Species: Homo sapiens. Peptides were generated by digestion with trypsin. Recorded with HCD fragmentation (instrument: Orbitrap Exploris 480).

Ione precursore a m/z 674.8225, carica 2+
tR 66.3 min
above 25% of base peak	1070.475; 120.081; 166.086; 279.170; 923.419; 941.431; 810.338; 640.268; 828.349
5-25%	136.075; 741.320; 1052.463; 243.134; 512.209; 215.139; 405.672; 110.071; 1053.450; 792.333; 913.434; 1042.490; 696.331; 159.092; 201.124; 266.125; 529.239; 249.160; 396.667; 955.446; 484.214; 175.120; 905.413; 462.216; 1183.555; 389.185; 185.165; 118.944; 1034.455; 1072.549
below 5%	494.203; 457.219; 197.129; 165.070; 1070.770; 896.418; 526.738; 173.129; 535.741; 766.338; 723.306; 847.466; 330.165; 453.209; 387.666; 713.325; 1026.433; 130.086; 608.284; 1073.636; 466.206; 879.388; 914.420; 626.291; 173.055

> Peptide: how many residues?
Residue count: 12.

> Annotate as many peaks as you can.
y1 +F: 166.086
y2 +L: 279.170
b2 +DG: 173.055
b5 +TTH: 512.209
b6 +Q: 640.268
b7 +T: 741.320
b8 +S: 828.349
b9 +L: 941.431
b10 +E: 1070.475
b10^2: 535.741
b11 +L: 1183.555
b5-H2O: 494.203
b7-H2O: 723.306
b8-H2O: 810.338
b8-H2O^2: 405.672
b9-H2O: 923.419
b9-H2O^2: 462.216
b10-H2O: 1052.463
b10-NH3: 1053.450
b10-H2O^2: 526.738
a5: 484.214
a7: 713.325
a9: 913.434
internal-SL-CO: 173.129
internal-SL: 201.124
internal-LE-CO: 215.139
internal-LE: 243.134
internal-HQ: 266.125
internal-SLE: 330.165
imm. H: 110.071
imm. F: 120.081

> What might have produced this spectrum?
DGTTHQTSLELF - firm, 99%

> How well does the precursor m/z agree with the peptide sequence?
Theoretical m/z 674.8226; mass error -0.2 ppm.